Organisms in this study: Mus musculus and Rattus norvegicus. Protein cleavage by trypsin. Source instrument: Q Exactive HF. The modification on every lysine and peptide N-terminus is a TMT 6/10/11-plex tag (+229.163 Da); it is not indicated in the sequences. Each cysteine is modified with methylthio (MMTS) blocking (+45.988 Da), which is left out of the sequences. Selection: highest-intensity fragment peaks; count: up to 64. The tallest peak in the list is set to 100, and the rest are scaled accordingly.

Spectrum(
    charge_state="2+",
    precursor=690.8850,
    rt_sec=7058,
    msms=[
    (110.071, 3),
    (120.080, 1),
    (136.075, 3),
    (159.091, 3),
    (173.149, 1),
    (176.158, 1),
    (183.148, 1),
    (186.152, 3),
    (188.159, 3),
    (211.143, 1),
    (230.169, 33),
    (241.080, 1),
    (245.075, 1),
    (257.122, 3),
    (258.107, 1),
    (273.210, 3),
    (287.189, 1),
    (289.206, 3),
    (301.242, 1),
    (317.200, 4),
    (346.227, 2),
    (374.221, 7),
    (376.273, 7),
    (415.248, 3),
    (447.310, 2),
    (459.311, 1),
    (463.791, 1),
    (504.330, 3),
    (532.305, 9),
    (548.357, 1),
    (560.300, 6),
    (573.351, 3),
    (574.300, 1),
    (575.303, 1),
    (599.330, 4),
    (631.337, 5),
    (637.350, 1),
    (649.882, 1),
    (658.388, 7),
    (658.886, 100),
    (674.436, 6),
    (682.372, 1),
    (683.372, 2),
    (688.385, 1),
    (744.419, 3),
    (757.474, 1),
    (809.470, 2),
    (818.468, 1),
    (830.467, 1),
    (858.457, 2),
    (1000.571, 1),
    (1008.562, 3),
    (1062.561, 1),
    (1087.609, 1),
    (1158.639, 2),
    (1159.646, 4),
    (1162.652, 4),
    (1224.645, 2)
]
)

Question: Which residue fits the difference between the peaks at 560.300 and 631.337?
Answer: Subtraction gives 71.037, which matches the residue mass of alanine (A) (71.037).

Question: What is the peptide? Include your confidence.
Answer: SGWALNM(ox)K
Confidence: very strong

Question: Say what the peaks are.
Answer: y1 376.27, y3 637.35, b1 317.20, b2 374.22, b3 560.30, b4 631.34, b5 744.42, b6 858.46, y2-CH4SO 459.31, y3-CH4SO 573.35, y5-CH4SO 757.47, y7-CH4SO 1000.57, a1 289.21, a2 346.23, a3 532.31, a6 830.47, precursor-CH4SO^2 658.89, precursor-NH3^2 682.37, imm W 159.09, cleaved tag 230.17